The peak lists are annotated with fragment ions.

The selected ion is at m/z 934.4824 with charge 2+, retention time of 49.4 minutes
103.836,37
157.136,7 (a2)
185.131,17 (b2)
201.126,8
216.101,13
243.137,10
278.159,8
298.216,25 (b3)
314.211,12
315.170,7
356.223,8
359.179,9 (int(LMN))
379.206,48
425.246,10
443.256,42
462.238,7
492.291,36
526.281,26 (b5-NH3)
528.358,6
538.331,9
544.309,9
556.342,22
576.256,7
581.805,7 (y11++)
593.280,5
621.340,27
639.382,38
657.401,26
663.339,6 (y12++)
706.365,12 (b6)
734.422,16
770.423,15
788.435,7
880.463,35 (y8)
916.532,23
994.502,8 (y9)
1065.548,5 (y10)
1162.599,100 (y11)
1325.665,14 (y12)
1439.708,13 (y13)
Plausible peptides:
1. AILMNYPANPTGVTYSR (confidence 99%)
Modified residues: none
Molecular formula: C83H130N22O25S
Calculated mass: 1866.9298 Da
Precursor mass error: +10.9 ppm

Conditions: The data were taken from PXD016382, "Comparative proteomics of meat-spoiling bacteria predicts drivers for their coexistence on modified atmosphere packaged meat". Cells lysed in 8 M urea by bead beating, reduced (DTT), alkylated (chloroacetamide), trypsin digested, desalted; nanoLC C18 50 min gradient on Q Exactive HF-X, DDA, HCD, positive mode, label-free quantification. The digesting enzyme was trypsin. The instrument in this experiment was Q Exactive HF-X; ions were fragmented by HCD.